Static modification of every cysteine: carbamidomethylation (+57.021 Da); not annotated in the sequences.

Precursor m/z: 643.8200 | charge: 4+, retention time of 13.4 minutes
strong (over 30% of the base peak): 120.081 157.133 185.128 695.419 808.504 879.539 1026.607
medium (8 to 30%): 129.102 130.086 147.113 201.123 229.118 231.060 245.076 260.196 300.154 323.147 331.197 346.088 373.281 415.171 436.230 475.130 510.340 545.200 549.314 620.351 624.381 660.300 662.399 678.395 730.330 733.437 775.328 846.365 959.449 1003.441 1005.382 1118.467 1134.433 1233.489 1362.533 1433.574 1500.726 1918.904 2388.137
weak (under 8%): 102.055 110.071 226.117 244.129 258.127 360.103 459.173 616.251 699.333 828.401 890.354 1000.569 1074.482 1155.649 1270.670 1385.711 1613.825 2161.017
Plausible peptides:
#1 LADIDKDGMLDDDEFALANHLIK (very strong)
Calculated mass: 2571.2527 Da | Precursor error: -0.7 ppm | Bond coverage: 16 of 22 | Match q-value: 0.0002 | Residues whose order the peaks leave open: L1-A2, I4-M9
Assignments:
- y8, 879.54
- y7, 808.50
- y6, 695.42
- a2, 157.13
- F immonium, 120.08
- y9, 1026.61
- b2, 185.13
- internal DI-CO, 201.12
- y5, 624.38
- b3, 300.15
- y1, 147.11
- y13, 1500.73
- internal LANH, 436.23
- b9, 959.45
- y1-H2O, 129.10
- y4, 510.34
- internal DDD, 346.09
- y2, 260.20
- y21, 2388.14
- internal DI, 229.12
- internal DE, 245.08
- internal ANH, 323.15
- y1-NH3, 130.09
- internal DD, 231.06
- internal DDDE, 475.13
- y3, 373.28
- y6-NH3, 678.40
- H immonium, 110.07
- y10, 1155.65
- internal DDE, 360.10
- y11, 1270.67
- internal DK, 244.13
- E immonium, 102.06
- y12, 1385.71
- y14, 1613.83
- internal LDDD, 459.17

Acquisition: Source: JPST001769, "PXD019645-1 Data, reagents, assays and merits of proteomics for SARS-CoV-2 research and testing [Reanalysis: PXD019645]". The data also served to build spectral libraries for DIA and PRM assays of SARS-CoV-2 proteins. Digestion was done with trypsin. Mass spectrometer: Orbitrap Fusion Lumos.